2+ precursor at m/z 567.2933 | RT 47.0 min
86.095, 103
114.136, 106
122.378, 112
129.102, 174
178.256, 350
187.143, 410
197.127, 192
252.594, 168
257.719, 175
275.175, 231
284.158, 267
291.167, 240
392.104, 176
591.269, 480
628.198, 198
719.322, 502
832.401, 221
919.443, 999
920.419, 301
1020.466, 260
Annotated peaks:
275.175	y2 +QK
591.269	y5 +SND
719.322	y6 +Q
832.401	y7 +L
919.443	y8 +S
129.102	y1-H2O
197.127	b2-H2O
284.158	b3-H2O
187.143	a2
86.095	L/I immonium
Top hit: LTSLQSNDQK - 99%
PTMs: none
Backbone bonds with an ion: 5 of 9
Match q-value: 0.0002

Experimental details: Sample conditions: organism: Saccharomyces cerevisiae. Digestion of the proteins employed trypsin. Fragmentation type: HCD.